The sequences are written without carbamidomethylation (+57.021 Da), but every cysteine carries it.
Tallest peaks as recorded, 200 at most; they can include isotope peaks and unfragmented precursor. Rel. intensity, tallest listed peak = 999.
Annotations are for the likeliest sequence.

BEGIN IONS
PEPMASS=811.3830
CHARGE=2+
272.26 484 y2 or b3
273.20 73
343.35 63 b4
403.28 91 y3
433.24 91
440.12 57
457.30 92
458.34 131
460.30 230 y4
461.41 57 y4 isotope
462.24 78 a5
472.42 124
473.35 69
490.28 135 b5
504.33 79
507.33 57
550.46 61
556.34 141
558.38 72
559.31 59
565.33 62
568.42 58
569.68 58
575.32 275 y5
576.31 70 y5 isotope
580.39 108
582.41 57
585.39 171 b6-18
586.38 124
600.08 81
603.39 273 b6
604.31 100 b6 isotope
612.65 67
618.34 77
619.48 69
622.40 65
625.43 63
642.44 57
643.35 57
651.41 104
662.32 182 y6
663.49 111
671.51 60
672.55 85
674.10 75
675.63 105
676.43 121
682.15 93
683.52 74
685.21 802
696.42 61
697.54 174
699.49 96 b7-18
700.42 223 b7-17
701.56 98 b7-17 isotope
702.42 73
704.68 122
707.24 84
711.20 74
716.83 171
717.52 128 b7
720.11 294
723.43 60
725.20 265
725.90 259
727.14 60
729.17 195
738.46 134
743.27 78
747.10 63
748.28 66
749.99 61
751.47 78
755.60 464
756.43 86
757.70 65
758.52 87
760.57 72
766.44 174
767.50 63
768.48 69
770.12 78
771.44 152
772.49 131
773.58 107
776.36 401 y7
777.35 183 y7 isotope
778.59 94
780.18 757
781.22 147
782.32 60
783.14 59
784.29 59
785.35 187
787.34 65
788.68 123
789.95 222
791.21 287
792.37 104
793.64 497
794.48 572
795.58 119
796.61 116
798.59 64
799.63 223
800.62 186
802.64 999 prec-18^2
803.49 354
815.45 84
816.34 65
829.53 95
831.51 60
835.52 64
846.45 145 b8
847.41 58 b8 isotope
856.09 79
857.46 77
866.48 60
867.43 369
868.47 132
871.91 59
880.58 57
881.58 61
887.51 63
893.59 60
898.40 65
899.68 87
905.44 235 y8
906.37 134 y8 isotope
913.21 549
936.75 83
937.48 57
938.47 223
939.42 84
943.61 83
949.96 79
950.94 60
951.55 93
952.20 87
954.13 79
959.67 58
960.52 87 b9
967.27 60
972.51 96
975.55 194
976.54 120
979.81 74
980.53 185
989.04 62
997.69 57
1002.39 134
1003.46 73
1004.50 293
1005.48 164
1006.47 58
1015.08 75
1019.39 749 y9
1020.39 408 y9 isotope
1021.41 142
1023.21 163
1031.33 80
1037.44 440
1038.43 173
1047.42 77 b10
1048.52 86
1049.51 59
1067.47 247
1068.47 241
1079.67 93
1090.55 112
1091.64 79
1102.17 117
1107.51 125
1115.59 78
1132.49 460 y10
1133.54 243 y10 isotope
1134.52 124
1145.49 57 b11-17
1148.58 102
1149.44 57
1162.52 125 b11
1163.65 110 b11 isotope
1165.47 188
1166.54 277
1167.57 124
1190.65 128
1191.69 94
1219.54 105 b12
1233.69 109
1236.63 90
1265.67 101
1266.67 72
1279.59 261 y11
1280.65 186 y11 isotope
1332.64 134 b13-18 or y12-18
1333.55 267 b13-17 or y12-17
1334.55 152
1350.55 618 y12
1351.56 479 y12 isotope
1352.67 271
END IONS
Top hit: TAVAFLNENSDGMPR
ID confidence: 99%
Modified residues: none; Calculated mass: 1620.7566 Da; Precursor error: -3.2 ppm; Backbone bonds with an ion: 10 of 14; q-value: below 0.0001; Neutral mass: 1620.751 Da; Order taken from the database: T1-V3, M13-R15

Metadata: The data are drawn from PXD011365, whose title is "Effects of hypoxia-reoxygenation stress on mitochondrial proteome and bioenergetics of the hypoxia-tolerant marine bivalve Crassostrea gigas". The sample under study is from Magallana gigas. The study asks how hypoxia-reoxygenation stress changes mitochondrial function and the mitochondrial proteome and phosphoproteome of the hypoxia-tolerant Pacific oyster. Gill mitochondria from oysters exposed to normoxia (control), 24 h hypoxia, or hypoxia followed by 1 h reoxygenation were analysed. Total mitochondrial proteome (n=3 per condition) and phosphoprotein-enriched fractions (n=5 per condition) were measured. The enzyme used for digestion was trypsin. Low-resolution MS/MS; allow 0.5 m/z on fragment masses.